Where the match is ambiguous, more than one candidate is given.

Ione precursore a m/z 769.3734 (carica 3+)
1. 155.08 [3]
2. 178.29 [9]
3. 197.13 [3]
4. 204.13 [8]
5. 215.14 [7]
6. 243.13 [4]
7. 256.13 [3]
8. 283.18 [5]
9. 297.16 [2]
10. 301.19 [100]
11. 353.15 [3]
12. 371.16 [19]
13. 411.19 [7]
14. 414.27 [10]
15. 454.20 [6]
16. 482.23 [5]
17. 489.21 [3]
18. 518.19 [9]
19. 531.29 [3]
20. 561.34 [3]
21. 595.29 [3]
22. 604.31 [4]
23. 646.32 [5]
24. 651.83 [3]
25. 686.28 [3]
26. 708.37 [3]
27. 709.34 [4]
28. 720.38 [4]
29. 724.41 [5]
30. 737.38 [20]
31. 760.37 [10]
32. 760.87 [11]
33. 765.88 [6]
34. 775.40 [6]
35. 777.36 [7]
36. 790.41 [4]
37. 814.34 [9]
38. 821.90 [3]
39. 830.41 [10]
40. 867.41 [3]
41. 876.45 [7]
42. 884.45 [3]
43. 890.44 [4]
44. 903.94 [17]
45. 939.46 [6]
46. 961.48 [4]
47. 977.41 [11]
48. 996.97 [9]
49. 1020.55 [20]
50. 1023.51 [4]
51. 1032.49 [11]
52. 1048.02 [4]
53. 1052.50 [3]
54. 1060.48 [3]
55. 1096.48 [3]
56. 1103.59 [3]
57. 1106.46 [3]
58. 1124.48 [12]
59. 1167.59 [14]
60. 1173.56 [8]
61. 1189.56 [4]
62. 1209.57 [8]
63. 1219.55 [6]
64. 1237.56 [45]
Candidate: ELADAFELDIHDFSVSEVNR (confidence 0.99)
Formula: C101H152N26O36
Calculated mass: 2305.0863 Da
Precursor error: +5.2 ppm
Bond coverage: 12 of 19
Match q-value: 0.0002
Protein's organism: Escherichia coli
Observed mass: 2305.098 Da
Stretches of unproven order: E1-L2, D12-F13, S14-V15, S16-R20
Identified fragments: 215.14 -> a2, 243.13 -> b2, 411.19 -> b4-H2O, 482.23 -> b5-H2O, 595.29 -> y10^2, 604.31 -> y5, 651.83 -> y11^2, 709.34 -> y12^2, 765.88 -> y13^2, 790.41 -> y7, 830.41 -> y14^2, 903.94 -> y15^2, 939.46 -> y16^2, 996.97 -> y17^2, 1032.49 -> y18^2, 1052.50 -> y9, 1189.56 -> y10
Probable co-eluting peptide: LAQQNLSEITGEFTSDDLLGR [z=3] - 775.40 -> y7, 876.45 -> y8, 884.45 -> b8, 1023.51 -> y9

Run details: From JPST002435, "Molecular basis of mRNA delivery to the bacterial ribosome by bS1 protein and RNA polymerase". Species of origin: Escherichia coli. The digest was prepared with trypsin. The measurements used Orbitrap Fusion Lumos as the mass spectrometer and HCD for fragmentation.